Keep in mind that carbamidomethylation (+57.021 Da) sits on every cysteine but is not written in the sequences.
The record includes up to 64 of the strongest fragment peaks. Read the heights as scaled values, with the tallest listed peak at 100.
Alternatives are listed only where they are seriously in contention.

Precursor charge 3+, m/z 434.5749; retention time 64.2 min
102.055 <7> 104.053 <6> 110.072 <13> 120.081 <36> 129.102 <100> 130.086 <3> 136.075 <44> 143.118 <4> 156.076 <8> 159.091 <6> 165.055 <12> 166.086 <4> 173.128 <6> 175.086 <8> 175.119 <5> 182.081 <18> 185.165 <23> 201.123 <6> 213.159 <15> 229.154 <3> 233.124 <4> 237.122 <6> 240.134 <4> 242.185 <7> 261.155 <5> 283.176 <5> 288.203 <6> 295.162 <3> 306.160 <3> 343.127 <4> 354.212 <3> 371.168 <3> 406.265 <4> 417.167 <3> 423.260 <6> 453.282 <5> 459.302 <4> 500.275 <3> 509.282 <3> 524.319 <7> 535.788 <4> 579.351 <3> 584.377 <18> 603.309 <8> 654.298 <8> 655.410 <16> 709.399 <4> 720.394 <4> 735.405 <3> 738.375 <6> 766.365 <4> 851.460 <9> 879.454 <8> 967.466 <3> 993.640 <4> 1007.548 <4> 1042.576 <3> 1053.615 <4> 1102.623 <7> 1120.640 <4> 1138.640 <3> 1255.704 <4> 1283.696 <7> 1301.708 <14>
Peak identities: 182.081 -> y1; 295.162 -> y2; 423.260 -> y3; 603.309 -> b6; 766.365 -> b7; 879.454 -> b8; 1007.548 -> b9; 1120.640 -> b10; 1102.623 -> b10-H2O; 738.375 -> a7; 851.460 -> a8; 1301.708 -> p; 136.075 -> imm. Y
Assignment: GSKKSDYIKLY
Probability: 99%
Modifications: none
Elemental formula: C60H96N14O18
Calculated mass: 1300.7027 Da
Intensity explained: 24%
Cleavages seen: 5 of 10
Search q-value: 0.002
Protein match: Endoplasmin (Hsp90b1, P08113)
Position in protein: 402-412
Organism: Mus musculus

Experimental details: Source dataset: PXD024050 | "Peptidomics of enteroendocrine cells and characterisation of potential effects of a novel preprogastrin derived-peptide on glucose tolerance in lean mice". The biological material was derived from Mus musculus. The analysis was done without digesting the sample with a protease. Spectra from Q Exactive.